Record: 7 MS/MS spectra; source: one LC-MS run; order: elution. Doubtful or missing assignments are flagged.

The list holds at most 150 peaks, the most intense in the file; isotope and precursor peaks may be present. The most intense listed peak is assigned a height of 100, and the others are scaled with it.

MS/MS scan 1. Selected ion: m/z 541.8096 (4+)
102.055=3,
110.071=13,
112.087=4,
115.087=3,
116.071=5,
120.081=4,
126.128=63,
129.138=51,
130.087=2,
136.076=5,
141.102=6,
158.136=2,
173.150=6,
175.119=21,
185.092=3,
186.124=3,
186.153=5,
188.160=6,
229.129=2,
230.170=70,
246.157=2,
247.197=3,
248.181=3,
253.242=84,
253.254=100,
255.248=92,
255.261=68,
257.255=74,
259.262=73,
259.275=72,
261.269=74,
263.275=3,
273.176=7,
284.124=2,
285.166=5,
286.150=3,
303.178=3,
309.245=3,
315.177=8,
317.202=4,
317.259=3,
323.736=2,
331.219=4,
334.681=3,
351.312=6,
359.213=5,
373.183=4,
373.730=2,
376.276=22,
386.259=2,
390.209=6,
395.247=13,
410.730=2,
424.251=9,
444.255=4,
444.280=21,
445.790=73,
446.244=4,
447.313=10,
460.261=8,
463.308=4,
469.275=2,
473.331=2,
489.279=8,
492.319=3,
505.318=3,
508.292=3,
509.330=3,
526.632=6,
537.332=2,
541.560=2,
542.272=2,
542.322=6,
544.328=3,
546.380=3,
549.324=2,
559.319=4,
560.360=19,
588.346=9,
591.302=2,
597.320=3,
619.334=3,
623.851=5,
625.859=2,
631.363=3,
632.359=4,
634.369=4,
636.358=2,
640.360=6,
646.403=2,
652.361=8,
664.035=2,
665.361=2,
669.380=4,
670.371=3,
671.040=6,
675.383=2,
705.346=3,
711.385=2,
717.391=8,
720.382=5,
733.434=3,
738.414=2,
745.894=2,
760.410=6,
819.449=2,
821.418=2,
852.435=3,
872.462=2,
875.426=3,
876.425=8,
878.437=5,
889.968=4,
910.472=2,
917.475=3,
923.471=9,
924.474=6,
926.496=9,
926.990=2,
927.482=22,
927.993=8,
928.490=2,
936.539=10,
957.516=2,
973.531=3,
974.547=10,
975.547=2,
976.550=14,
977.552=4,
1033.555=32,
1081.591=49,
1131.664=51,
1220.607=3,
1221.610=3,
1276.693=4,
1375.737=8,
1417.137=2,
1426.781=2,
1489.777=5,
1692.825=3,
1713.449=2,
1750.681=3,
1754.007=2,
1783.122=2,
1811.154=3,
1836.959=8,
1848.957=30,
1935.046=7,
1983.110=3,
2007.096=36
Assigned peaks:
- y1, 175.119
- y2, 246.157
- y3, 303.178
- y4, 390.209
- y5, 489.279
- y6, 588.346
- y7, 717.391
- y9, 1131.664
- y10²⁺, 623.851
- y11, 1375.737
- b1, 317.202
- b3²⁺, 395.247
- b5, 1033.555
- b9³⁺, 559.319
- b12³⁺, 640.360
- b13³⁺, 664.035
- y2-NH3, 229.129
- y3-H2O, 285.166
- y3-NH3, 286.150
- y4-NH3, 373.183
- Imm-E, 102.055
- Imm-R-NH3, 112.087
- intact tag, 230.170
- reporter, 126.128
- reporter, 129.138
Top hit: [TMT6plex]-SK[TMT6plex]DEN[Deamidated]GK[TMT6plex]EVVSGAR
ID confidence: 90%
Other possibilities: nothing close

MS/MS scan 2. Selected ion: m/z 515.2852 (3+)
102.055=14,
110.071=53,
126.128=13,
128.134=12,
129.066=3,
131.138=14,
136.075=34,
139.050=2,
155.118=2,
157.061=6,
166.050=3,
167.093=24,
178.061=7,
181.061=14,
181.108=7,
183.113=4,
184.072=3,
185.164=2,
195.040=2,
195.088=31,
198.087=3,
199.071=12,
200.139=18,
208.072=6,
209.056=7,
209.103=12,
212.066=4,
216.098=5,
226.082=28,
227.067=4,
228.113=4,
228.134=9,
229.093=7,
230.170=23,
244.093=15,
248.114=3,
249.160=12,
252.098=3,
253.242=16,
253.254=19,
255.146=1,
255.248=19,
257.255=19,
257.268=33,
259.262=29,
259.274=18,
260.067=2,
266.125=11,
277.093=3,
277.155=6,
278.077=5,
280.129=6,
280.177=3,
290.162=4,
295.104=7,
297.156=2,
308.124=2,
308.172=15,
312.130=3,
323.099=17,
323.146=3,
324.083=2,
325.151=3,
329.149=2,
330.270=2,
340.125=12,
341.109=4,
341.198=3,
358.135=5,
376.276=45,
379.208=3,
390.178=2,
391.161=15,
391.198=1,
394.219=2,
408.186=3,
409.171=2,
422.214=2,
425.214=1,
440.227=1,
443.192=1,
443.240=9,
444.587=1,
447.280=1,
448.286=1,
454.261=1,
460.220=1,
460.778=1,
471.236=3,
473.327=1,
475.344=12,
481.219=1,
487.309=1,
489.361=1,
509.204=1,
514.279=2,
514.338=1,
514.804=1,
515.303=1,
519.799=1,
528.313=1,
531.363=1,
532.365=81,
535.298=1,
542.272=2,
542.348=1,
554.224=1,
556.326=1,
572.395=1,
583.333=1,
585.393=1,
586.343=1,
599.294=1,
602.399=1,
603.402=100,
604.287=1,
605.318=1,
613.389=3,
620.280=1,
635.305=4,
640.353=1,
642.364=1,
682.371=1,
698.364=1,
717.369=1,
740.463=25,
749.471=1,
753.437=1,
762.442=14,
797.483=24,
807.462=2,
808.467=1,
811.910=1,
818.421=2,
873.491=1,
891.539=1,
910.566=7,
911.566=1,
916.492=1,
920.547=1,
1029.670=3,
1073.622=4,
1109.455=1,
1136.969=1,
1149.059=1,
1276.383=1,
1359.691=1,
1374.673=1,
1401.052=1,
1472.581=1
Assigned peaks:
- y1, 376.276
- y2, 475.344
- y3, 532.365
- y4, 603.402
- y5, 740.463
- y6, 797.483
- y7, 910.566
- y8, 1073.622
- b2, 244.093
- b3, 358.135
- y4-H2O, 585.393
- y10-NH3²⁺, 642.364
- b2-H2O, 226.082
- b2-NH3, 227.067
- b3-H2O, 340.125
- b3-NH3, 341.109
- a1, 102.055
- a2, 216.098
- internal AG, 129.066
- internal GH-CO, 167.093
- internal HA-CO, 181.108
- internal GH, 195.088
- internal NI-CO, 200.139
- internal HA, 209.103
- internal NI, 228.134
- internal NN, 229.093
- internal IY-CO, 249.160
- internal GHA, 266.125
- internal IY, 277.155
- internal LGH, 308.172
- internal GHAG, 323.146
- internal LGHA, 379.208
- internal NIY, 391.198
- internal YLGH, 471.236
- Imm-H, 110.071
- Imm-Y, 136.075
- intact tag, 230.170
- reporter, 126.128
- reporter, 128.134
- reporter, 131.138
- y7 13C, 911.566
Top hit: ENNIYLGHAGVK[TMT6plex]
ID confidence: 99%
Other possibilities: nothing close

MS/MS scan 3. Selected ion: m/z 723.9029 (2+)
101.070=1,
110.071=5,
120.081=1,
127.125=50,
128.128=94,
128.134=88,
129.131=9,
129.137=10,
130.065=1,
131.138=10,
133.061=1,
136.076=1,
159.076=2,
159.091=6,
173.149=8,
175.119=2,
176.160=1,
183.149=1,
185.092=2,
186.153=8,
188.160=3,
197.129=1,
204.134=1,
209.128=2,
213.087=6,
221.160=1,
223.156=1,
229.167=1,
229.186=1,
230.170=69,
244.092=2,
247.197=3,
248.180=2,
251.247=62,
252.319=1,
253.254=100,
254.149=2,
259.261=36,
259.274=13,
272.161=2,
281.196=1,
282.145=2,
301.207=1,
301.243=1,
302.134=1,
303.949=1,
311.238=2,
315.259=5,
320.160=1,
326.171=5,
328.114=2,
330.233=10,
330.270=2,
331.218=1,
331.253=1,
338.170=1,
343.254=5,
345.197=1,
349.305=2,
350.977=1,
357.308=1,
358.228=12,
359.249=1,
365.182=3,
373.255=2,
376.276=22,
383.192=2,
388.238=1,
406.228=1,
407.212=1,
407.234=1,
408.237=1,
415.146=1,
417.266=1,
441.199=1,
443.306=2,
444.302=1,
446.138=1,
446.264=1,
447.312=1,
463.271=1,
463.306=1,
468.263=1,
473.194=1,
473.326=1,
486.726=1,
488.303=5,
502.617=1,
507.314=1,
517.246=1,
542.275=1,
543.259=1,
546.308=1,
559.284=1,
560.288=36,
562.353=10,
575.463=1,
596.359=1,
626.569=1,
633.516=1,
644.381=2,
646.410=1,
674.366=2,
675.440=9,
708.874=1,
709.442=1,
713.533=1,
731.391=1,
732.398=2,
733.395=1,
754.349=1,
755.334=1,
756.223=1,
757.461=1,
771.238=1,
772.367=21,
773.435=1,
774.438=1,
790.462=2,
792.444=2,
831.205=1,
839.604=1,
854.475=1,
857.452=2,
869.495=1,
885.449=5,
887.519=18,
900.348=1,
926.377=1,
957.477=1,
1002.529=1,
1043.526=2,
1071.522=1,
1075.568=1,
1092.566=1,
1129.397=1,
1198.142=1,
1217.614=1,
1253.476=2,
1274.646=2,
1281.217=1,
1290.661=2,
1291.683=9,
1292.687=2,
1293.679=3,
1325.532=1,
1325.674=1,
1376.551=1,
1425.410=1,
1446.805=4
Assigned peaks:
- y1, 376.276
- y2, 562.353
- y3, 675.440
- y4, 790.462
- y5, 887.519
- b1, 358.228
- b3, 560.288
- b5, 772.367
- b6, 885.449
- b7, 1071.522
- y1-NH3, 359.249
- y4-NH3, 773.435
- b3-H2O, 542.275
- b3-NH3, 543.259
- b5-H2O, 754.349
- b5-NH3, 755.334
- a1, 330.233
- a2, 417.266
- a6, 857.452
- parent, 1446.805
- internal PDL, 326.171
- internal DPD, 328.114
- internal SDPD, 415.146
- internal DPDL, 441.199
- Imm-Q, 101.070
- Imm-W, 159.091
- intact tag, 230.170
- reporter, 127.125
- reporter, 128.128
- reporter, 128.134
- reporter, 129.131
- reporter, 129.137
- reporter, 131.138
- y4-NH3 13C, 774.438
Top hit: [TMT6plex]-QSDPDLWK[TMT6plex]
ID confidence: 99%
Other possibilities: nothing close

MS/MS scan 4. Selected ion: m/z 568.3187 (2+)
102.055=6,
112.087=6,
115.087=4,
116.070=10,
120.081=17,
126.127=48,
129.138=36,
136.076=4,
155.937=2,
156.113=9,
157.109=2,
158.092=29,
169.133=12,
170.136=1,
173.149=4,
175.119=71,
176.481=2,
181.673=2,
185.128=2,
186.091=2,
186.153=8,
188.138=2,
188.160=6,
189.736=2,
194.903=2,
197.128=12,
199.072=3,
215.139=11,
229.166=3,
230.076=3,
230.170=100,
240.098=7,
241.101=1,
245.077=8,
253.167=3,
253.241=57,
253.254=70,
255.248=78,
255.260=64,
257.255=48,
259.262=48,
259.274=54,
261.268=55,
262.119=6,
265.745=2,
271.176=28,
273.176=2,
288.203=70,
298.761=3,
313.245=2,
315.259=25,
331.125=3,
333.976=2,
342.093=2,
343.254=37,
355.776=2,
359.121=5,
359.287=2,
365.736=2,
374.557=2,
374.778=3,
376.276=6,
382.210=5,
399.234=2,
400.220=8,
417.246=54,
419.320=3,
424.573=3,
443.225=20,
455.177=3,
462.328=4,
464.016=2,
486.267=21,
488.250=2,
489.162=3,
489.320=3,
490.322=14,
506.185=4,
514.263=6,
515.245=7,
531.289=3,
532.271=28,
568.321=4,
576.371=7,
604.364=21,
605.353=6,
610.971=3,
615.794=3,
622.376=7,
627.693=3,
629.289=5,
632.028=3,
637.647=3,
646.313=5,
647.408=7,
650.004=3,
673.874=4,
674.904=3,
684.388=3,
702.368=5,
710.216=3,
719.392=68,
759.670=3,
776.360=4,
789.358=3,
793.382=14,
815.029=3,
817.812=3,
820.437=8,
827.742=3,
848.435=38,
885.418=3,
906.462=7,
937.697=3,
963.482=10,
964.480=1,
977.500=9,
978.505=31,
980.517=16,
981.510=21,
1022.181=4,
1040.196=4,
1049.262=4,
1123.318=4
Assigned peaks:
- y1, 175.119
- y2, 288.203
- y3, 417.246
- y4, 532.271
- y5, 646.313
- y6, 793.382
- b1, 343.254
- b2, 490.322
- b3, 604.364
- b4, 719.392
- b5, 848.435
- y1-H2O, 157.109
- y1-NH3, 158.092
- y2-NH3, 271.176
- y3-H2O, 399.234
- y3-NH3, 400.220
- y4-H2O, 514.263
- y4-NH3, 515.245
- y5-NH3, 629.289
- y6-NH3, 776.360
- b4-NH3, 702.368
- a1, 315.259
- a2, 462.328
- a3, 576.371
- a5, 820.437
- parent²⁺, 568.321
- internal NN[Deamidated]E, 359.121
- internal FNN[Deamidated]E, 506.185
- Imm-E, 102.055
- Imm-R-NH3, 112.087
- Imm-F, 120.081
- intact tag, 230.170
- reporter, 126.127
- reporter, 129.138
Top hit: [TMT6plex]-LFNN[Deamidated]EIR
ID confidence: 99%
Other possibilities: nothing close

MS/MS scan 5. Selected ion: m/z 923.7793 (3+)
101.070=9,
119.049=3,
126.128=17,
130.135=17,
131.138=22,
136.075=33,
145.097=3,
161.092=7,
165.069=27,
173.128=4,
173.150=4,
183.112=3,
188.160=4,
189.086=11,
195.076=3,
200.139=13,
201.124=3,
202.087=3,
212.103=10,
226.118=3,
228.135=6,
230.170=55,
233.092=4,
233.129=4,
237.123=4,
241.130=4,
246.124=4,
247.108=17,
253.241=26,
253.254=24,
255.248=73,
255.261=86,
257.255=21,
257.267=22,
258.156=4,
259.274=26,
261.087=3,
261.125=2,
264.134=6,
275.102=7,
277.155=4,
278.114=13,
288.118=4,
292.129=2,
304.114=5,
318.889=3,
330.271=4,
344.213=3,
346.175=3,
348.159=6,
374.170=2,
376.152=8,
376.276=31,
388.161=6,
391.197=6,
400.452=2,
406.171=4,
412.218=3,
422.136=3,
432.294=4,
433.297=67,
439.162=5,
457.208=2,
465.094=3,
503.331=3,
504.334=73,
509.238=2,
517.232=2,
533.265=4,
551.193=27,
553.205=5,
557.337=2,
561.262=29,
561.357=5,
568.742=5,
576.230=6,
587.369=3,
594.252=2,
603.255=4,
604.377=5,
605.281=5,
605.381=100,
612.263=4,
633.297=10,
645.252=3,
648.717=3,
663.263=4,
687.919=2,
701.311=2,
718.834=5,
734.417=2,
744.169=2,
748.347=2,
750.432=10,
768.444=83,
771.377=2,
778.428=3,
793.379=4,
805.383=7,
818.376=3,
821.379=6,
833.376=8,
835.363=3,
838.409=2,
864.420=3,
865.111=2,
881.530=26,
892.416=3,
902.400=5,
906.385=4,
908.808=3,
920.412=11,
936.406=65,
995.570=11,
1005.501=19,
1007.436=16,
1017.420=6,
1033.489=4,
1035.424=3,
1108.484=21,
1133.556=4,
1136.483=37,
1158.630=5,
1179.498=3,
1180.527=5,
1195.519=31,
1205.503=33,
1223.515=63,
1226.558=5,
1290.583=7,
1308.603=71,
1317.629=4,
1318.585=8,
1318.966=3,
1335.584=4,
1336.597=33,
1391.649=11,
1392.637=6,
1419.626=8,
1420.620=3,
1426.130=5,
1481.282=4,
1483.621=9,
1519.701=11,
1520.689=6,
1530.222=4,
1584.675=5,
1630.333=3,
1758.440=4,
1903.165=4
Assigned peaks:
- y1, 376.276
- y2, 433.297
- y3, 504.334
- y4, 605.381
- y5, 768.444
- y6, 881.530
- y7, 995.570
- y8, 1158.630
- b2, 189.086
- b3, 304.114
- b5, 561.262
- b7, 821.379
- b8, 936.406
- b9, 1007.436
- b10, 1136.483
- b10²⁺, 568.742
- b11, 1223.515
- b11²⁺, 612.263
- b12, 1336.597
- b13, 1483.621
- y4-H2O, 587.369
- y5-H2O, 750.432
- b11-H2O, 1205.503
- b11-H2O²⁺, 603.255
- b12-H2O, 1318.585
- a2, 161.092
- a5, 533.265
- a7, 793.379
- a10, 1108.484
- a11, 1195.519
- a12, 1308.603
- internal SI-CO, 173.128
- internal SI-H2O, 183.112
- internal NL-CO, 200.139
- internal SI, 201.124
- internal NL, 228.135
- internal PY-CO, 233.129
- internal TR, 258.156
- internal PY, 261.125
- internal QY-CO, 264.134
- internal LY, 277.155
- internal YN, 278.114
- internal AES, 288.118
- internal QY, 292.129
- internal SIM[Oxidation], 348.159
- internal PYD, 376.152
- internal YNL, 391.197
- internal QYN, 406.171
- internal M[Oxidation]QY, 439.162
- internal M[Oxidation]QYN, 553.205
- internal PYDAE, 576.230
- internal PYDAES, 663.263
- Imm-Q, 101.070
- Imm-Y, 136.075
- intact tag, 230.170
- reporter, 126.128
- reporter, 130.135
- reporter, 131.138
Top hit: TSDTRPYDAESIM[Oxidation]QYNLYTAGK[TMT6plex]
ID confidence: 99%
Other possibilities: nothing close

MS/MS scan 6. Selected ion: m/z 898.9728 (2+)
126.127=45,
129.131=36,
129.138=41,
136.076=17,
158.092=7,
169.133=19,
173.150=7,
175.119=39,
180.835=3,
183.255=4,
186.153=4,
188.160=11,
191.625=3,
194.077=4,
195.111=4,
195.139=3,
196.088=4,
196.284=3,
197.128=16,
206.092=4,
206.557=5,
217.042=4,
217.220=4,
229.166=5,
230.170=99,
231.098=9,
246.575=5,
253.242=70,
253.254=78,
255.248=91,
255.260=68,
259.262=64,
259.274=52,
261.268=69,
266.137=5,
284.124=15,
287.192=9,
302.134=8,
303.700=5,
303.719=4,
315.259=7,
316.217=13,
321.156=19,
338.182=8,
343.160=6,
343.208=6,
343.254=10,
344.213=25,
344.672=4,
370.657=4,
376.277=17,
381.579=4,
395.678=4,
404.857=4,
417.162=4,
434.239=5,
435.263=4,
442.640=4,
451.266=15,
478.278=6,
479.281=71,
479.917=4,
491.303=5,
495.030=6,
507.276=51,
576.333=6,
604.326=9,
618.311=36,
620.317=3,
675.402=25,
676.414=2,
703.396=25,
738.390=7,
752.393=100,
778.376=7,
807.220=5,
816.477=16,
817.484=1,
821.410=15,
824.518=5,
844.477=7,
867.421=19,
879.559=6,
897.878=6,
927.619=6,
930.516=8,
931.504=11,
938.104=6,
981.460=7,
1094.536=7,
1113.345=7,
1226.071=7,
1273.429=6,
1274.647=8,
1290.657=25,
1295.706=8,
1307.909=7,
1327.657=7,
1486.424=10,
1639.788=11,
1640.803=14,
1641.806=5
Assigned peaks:
- y1, 175.119
- y2, 338.182
- y3, 451.266
- y6, 752.393
- y7, 867.421
- y8, 981.460
- y9, 1094.536
- y11, 1290.657
- b1, 287.192
- b2, 344.213
- b3, 507.276
- b4, 604.326
- b5, 703.396
- b6, 816.477
- b7, 930.516
- y1-NH3, 158.092
- y2-NH3, 321.156
- y3-NH3, 434.239
- a2, 316.217
- a3, 479.281
- a4, 576.333
- a5, 675.402
- internal ATE-H2O, 284.124
- internal ATE, 302.134
- internal LNN[Deamidated], 343.160
- internal N[Deamidated]ATE, 417.162
- Imm-Y, 136.076
- intact tag, 230.170
- reporter, 126.127
- reporter, 129.131
- reporter, 129.138
- b6 13C, 817.484
Top hit: [TMT6plex]-GGYPVLNN[Deamidated]ATEIYR
ID confidence: 98%
Other possibilities: nothing close

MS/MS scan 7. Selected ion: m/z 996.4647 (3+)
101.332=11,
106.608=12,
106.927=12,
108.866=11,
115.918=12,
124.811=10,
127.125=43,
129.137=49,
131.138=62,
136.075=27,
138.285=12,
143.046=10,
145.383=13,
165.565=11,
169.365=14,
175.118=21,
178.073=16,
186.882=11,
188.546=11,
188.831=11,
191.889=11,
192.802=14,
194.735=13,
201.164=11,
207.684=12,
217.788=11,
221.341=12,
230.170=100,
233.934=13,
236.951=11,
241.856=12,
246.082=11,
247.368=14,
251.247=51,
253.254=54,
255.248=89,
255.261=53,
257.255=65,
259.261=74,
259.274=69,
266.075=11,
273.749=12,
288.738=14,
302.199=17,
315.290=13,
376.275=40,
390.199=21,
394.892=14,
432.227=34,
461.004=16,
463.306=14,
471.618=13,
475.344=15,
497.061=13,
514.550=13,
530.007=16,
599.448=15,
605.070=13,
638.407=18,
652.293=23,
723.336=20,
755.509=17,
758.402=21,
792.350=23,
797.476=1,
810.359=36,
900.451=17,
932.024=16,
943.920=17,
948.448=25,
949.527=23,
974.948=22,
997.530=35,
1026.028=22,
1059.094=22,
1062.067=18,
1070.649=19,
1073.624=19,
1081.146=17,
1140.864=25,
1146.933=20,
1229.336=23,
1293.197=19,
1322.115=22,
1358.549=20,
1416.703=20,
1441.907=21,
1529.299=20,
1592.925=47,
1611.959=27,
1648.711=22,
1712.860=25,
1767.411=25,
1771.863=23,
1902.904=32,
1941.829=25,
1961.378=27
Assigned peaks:
- y1, 376.275
- y2, 475.344
- y3, 638.407
- b1, 390.199
- b3, 652.293
- b4, 723.336
- b5, 810.359
- b5-H2O, 792.350
- Imm-Y, 136.075
- intact tag, 230.170
- reporter, 127.125
- reporter, 129.137
- reporter, 131.138
Top hit: [TMT6plex]-C[Carbamidomethyl]FDASLYDNEDVQTQSMDYVK[TMT6plex] at M+1
ID confidence: 55%
Other possibilities: [TMT6plex]-C[Carbamidomethyl]FDASLYDN[Deamidated]EDVQTQSMDYVK[TMT6plex] - 20%
Either deamidation, or the instrument picked a heavier isotope.

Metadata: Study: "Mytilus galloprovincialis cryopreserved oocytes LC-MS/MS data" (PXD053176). The sample material stems from Mytilus galloprovincialis. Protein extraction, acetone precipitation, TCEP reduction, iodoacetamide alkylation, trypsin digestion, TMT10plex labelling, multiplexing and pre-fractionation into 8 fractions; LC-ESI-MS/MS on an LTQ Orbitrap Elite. Digestion protease: trypsin. The mass spectrometer was LTQ Orbitrap Elite.